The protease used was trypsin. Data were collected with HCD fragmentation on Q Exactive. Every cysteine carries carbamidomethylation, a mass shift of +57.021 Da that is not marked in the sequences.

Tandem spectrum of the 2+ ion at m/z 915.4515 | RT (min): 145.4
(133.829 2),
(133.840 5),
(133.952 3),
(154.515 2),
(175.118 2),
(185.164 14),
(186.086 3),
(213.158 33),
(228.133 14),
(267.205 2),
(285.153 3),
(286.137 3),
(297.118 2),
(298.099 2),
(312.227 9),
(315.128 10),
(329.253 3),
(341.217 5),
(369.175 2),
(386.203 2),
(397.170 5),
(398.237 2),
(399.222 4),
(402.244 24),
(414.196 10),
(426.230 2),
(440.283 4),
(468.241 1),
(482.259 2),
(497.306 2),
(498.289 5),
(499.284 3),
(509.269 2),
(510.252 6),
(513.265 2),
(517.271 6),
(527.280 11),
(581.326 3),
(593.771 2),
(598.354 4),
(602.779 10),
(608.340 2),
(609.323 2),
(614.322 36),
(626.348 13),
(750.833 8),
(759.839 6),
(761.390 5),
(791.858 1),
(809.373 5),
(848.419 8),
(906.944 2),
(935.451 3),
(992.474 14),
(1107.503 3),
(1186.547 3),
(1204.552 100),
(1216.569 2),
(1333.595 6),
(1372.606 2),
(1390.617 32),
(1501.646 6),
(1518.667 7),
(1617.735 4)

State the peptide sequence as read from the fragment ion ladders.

A precursor at m/z 915.4515 with charge 2+ means a neutral mass of 1828.888 Da.

We read the y series from the C-terminus, starting from water plus a proton (19.018):
y1 175.118: +156.100 = R
y ion 402.244: +227.126 = a gap consistent with A + R, or L/I + N, or Q + V
y ion 517.271: +115.027 = maybe D
y ion 614.322: +97.051 = P
y ion 761.390: +147.068 = F
y ion 848.419: +87.029 = S
y ion 935.451: +87.032 = S
y ion 992.474: +57.023 = G
y ion 1107.503: +115.029 = D
y ion 1204.552: +97.049 = P
y ion 1333.595: +129.043 = E
y ion 1390.617: +57.022 = G
y ion 1518.667: +128.050 = Q
y ion 1617.735: +99.068 = V
Mass difference, last y ion to MH+: 212.16 = a gap consistent with L/I + V

In the b series, reading runs from the N-terminus and begins at a proton (1.007):
b2 213.158: +212.151 = a gap consistent with L/I + V
b3 312.227: +99.069 = V
b4 440.283: +128.056 = Q
b5 497.306: +57.023 = G
b6 626.348: +129.042 = E
b ion 1216.569: +590.221 = an unassigned stretch

Sequence with mass gaps: {212.151}VQGEPDGSSFP{115.027}{227.126}R.

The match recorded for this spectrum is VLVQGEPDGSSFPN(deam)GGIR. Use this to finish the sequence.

212.151 = VL (calculated 212.152)
115.027 = N(deam) (calculated 115.027)
227.126 = GGI (calculated 227.127)
The whole peptide comes to 1828.896 Da, against 1828.888 measured.

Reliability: confident
Ion assignments: 175.118 [y1], 402.244 [y4], 517.271 [y5], 614.322 [y6], 761.390 [y7], 848.419 [y8], 935.451 [y9], 992.474 [y10], 1107.503 [y11], 1204.552 [y12], 602.779 [y12++], 1333.595 [y13], 1390.617 [y14], 1518.667 [y15], 759.839 [y15++], 1617.735 [y16], 809.373 [y16++], 213.158 [b2], 312.227 [b3], 440.283 [b4], 497.306 [b5], 626.348 [b6], 1216.569 [b12], 1186.547 [y12-H2O], 593.771 [y12-H2O++], 1372.606 [y14-H2O], 1501.646 [y15-NH3], 750.833 [y15-H2O++], 608.340 [b6-H2O], 609.323 [b6-NH3], 185.164 [a2], 598.354 [a6], 906.944 [prec-NH3++], 186.086 [internal QG], 228.133 [internal VQ], 285.153 [internal VQG], 297.118 [internal QGE-H2O], 315.128 [internal QGE], 341.217 [internal LVQ], 398.237 [internal LVQG], 414.196 [internal VQGE]